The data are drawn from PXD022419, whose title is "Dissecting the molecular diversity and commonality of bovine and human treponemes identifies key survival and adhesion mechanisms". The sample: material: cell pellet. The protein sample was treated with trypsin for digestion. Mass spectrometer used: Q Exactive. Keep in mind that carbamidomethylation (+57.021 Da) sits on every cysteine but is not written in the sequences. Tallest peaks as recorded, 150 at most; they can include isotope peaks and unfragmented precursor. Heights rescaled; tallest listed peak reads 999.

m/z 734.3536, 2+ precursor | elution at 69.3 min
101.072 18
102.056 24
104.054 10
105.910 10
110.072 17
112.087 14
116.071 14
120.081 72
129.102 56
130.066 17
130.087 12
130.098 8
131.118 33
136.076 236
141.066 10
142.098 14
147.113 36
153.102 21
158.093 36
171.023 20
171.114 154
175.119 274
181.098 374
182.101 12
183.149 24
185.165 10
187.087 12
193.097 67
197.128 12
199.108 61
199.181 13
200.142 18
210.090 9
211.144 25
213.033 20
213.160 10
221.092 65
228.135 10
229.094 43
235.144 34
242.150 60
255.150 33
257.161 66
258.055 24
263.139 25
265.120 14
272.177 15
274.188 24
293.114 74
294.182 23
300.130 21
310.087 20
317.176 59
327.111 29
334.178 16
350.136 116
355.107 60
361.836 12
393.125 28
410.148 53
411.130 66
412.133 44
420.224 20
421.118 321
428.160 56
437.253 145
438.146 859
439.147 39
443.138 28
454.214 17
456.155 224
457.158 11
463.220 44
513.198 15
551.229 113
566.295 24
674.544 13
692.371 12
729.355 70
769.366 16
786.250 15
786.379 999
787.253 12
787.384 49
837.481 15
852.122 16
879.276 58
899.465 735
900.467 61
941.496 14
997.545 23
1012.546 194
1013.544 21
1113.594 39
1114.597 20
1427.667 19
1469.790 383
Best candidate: CN[-17.0265]PTLLGYEYVR 75%
Neutral mass: 1466.693 Da
Marked peaks: y6 786.38; b4-H2O 438.15; y7 899.47; internal-PT-H2O 181.10; y1 175.12; imm Y 136.08; b4 456.16; y8 1012.55; internal-LG 171.11; y3 437.25; internal-GYE 350.14; b5-H2O 551.23; internal-YE 293.11; y5 729.36; internal-GY-CO 193.10; y2-NH3 257.16; internal-GY 221.09; y7 M+1 900.47; internal-PT 199.11; b3 355.11; a4 428.16; y6 M+1 787.38; internal-LGYE 463.22; b4-H2O M+1 439.15; y9 1113.59; y1-NH3 158.09; internal-YV-CO 235.14; a3 327.11; internal-YV 263.14; y2 274.19; b2 258.06; y4 566.30; imm E 102.06; y8 M+1 1013.54; y9 M+1 1114.60; y3-NH3 420.22; internal-LGY 334.18; internal-GYEY 513.20; internal-YE-CO 265.12; imm R-NH3 112.09; internal-PT-H2O M+1 182.10; b4 M+1 457.16